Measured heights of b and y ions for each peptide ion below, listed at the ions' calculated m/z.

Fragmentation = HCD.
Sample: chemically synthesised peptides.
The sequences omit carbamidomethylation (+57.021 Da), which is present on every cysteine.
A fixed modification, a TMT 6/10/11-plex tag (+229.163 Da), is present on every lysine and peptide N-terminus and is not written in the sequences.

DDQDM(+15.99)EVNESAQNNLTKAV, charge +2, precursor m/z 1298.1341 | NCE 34
```
(345.1971;35) b1
(460.2241;91) b2
(546.3813;41) y3
(588.2827;19) b3
(647.4290;46) y4
(703.3096;100) b4
(760.5130;17) y5
(850.3450;6) b5
(874.5559;17) y6
(979.3876;18) b6
(988.5989;19) y7
(1078.4561;15) b7
(1116.6575;16) y8
(1187.6946;15) y9
(1192.4989;7) b8
(1204.0760;13) b17++
(1239.5946;14) b18++
(1274.7266;24) y10
(1321.5415;9) b9
(1403.7692;9) y11
(1408.5736;3) b10
(1479.6107;3) b11
(1517.8121;18) y12
(1607.6693;2) b12
(1616.8805;7) y13
(1745.9231;3) y14
(1892.9585;2) y15
```

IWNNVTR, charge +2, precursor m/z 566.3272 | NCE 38
```
(175.1190;100) y1
(276.1666;13) y2
(343.2543;70) b1
(375.2350;7) y3
(489.2780;10) y4
(529.3336;21) b2
(603.3209;17) y5
(643.3765;45) b3
(757.4194;73) b4
(789.4002;62) y6
(856.4879;21) b5
(957.5355;14) b6
```

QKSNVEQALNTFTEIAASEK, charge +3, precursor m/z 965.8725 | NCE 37
```
(120.0811;4) immonium F
(358.2288;4) b1
(376.2757;37) y1
(458.7845;16) b4++
(505.3183;15) y2
(508.3187;9) b5++
(572.8400;37) b6++
(592.3503;36) y3
(636.8693;82) b7++
(663.3875;42) y4
(672.3878;100) b8++
(728.9298;41) b9++
(734.4246;49) y5
(785.9513;38) b10++
(802.5187;3) b3
(836.4752;14) b11++
(847.5087;20) y6
(910.0093;3) b12++
(916.5616;7) b4
(960.5332;7) b13++
(976.5513;12) y7
(1015.6301;5) b5
(1025.0544;4) b14++
(1077.5989;18) y8
(1144.6726;7) b6
(1224.6674;6) y9
(1272.7312;7) b7
(1325.7150;4) y10
(1343.7683;6) b8
(1439.7579;4) y11
(1456.8524;2) b9
```

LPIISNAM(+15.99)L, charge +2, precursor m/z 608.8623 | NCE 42
```
(132.1019;2) y1
(279.1373;11) y2
(343.2543;66) b1
(350.1744;1) y3
(440.3070;13) b2
(553.3911;100) b3
(666.4752;32) b4
(753.5072;17) b5
(867.5501;13) b6
(938.5872;4) b7
```

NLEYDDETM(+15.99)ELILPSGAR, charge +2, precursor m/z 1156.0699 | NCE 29
```
(175.1190;21) y1
(246.1561;3) y2
(303.1775;8) y3
(344.2131;48) b1
(390.2096;2) y4
(457.2972;36) b2
(487.2623;100) y5
(586.3398;65) b3
(600.3464;50) y6
(713.4304;16) y7
(749.4031;22) b4
(826.5145;23) y8
(864.4301;67) b5
(955.5571;10) y9
(979.4570;71) b6
(1102.5925;20) y10
(1108.4996;24) b7
(1203.6401;6) y11
(1209.5472;14) b8
(1332.6827;18) y12
(1356.5826;3) b9
(1447.7097;18) y13
(1485.6252;11) b10
(1598.7094;10) b11
(1711.7935;13) b12
(1725.8000;17) y15
(1824.8774;12) b13
(1854.8425;5) y16
(1967.9266;3) y17
```

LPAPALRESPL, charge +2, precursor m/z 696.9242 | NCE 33
```
(229.1547;11) y2
(316.1867;2) y3
(343.2543;100) b1
(440.3070;2) b2
(441.7558;4) y8++
(474.8132;5) b7++
(511.3441;7) b3
(525.8007;2) y10++
(539.3345;5) b8++
(582.8505;6) b9++
(679.4340;3) b5
(792.5181;1) b6
(882.5043;5) y8
(953.5414;1) y9
(1050.5942;53) y10
(1164.6938;1) b9
```

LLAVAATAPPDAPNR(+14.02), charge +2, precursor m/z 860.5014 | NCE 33
```
(189.1346;8) y1
(343.2543;37) b1
(400.2303;6) y3
(456.3383;36) b2
(471.2674;100) y4
(527.3754;49) b3
(586.2944;2) y5
(626.4438;44) b4
(683.3471;3) y6
(697.4810;32) b5
(768.5181;26) b6
(780.3999;42) y7
(869.5658;25) b7
(940.6029;24) b8
(952.4847;16) y9
(1023.5218;17) y10
(1094.5588;28) y11
(1193.6273;14) y12
(1249.7354;10) b11
(1264.6644;15) y13
(1320.7725;2) b12
(1377.7485;14) y14
```

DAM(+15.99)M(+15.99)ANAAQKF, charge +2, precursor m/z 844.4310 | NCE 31
```
(345.1971;100) b1
(416.2343;63) b2
(523.3442;79) y2
(563.2697;39) b3
(651.4027;75) y3
(710.3051;15) b4
(722.4398;80) y4
(761.8915;94) b10++
(793.4769;70) y5
(895.3851;13) b6
(907.5199;73) y6
(966.4222;13) b7
(978.5570;79) y7
(1125.5924;21) y8
(1165.5179;13) b9
(1272.6278;8) y9
(1343.6649;11) y10
```

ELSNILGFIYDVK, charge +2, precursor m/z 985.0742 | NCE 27
```
(376.2757;33) y1
(475.3441;100) y2
(786.4559;67) b5
(899.5400;67) b6
(1070.6084;67) y7
(1183.6924;33) y8
(1494.8042;67) b11
```

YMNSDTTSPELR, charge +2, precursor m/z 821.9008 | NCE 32
```
(175.1190;58) y1
(288.2030;100) y2
(393.2336;50) b1
(514.2984;17) y4
(524.2740;25) b2
(601.3304;8) y5
(638.3170;17) b3
(702.3781;8) y6
(803.4258;100) y7
(840.3759;83) b5
(918.4527;8) y8
(941.4236;17) b6
(1005.4847;17) y9
(1042.4713;25) b7
(1119.5277;25) y10
(1129.5033;42) b8
(1250.5681;50) y11
(1355.5986;50) b10
(1468.6827;17) b11
```

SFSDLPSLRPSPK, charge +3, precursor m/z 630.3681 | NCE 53
```
(237.1679;4) y2++
(317.2022;56) b1
(376.2757;32) y1
(464.2707;15) b2
(473.3285;63) y2
(551.3027;11) b3
(560.3605;11) y3
(657.4133;12) y4
(666.3297;100) b4
(779.4137;12) b5
(876.4664;1) b6
(963.4985;1) b7
(1110.6832;1) y8
```

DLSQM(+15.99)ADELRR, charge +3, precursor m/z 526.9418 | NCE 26
```
(175.1190;36) y1
(222.6557;34) y3++
(287.1770;100) y4++
(344.6905;7) y5++
(345.1971;15) b1
(380.2090;8) y6++
(444.3041;2) y3
(453.7267;3) y7++
(458.2812;11) b2
(545.3132;19) b3
(573.3467;4) y4
(617.8141;14) y10++
(673.3718;32) b4
(688.3737;7) y5
(702.8531;33) b10++
(759.4108;4) y6
(820.4072;3) b5
(1006.4713;23) b7
(1135.5139;4) b8
```